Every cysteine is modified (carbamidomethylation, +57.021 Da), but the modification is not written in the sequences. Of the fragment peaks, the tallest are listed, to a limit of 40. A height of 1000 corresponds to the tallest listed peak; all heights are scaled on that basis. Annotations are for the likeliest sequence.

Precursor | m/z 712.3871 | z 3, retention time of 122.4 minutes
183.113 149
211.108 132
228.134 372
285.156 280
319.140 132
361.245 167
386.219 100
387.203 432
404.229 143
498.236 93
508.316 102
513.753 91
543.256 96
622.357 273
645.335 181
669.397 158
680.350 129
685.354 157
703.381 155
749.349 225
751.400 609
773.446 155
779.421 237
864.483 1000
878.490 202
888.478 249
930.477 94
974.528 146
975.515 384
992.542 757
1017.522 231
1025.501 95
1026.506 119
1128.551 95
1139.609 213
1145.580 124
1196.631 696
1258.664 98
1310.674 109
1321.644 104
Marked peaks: 361.25 (y3 +TLK), 508.32 (y4 +F), 622.36 (y5 +N), 751.40 (y6 +E), 864.48 (y7 +L), 992.54 (y8 +Q), 1139.61 (y9 +F), 1196.63 (y10 +G), 1310.67 (y11 +N), 974.53 (y8-H2O), 975.52 (y8-NH3), 703.38 (y12-H2O²⁺), 228.13 (internal LN), 285.16 (internal LNG), 319.14 (internal NGF)
Interpretation: RQALDKLNGFQLENFTLK, 90%
Share of listed intensity explained: 58%
Bonds covered: 9 of 17
Species: Homo sapiens
Observed mass: 2134.139 Da
Order not fixed by the main ion series: R1-L7, T16-K18

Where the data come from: organism=Homo sapiens. Conditions of this sample: run type: fraction series; material: cell lysate tryptic digest; method: 2D SCX-RP UHPLC-MS/MS, long gradients; fraction: SCX 50 mM salt step. Fragmentation was carried out by HCD.